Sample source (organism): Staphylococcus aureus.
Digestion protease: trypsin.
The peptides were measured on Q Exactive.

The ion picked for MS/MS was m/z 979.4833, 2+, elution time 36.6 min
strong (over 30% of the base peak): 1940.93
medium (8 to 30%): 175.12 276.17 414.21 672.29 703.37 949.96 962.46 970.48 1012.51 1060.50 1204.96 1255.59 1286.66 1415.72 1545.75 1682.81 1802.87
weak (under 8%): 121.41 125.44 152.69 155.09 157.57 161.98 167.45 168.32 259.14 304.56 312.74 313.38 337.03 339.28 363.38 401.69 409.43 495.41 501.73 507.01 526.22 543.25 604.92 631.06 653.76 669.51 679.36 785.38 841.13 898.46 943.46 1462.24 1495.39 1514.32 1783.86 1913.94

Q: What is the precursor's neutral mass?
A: Mass (neutral) 1956.952 Da, computed as (m/z − 1.00728) × 2.

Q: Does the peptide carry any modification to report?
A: No modifications to list.

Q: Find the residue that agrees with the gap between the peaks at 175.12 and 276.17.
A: Between the peaks lies a gap of 101.05, matching threonine (T), for which the residue mass is 101.05.

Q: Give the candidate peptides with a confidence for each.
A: {"RQEEELLNGGEIGQETR": 0.99}

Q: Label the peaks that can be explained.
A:
- 276.17: y2+
- 703.37: y6+
- 672.29: b5+
- 970.48: precursor-H2O++
- 1255.59: b11+
- 1682.81: b15+
- 1060.50: y10+
- 1286.66: y12+
- 414.21: b3+
- 175.12: y1+
- 1415.72: y13+
- 1012.51: b8+
- 1783.86: b16+
- 543.25: b4+
- 898.46: b7+
- 785.38: b6+
- 259.14: y2-NH3+
- 526.22: b4-NH3+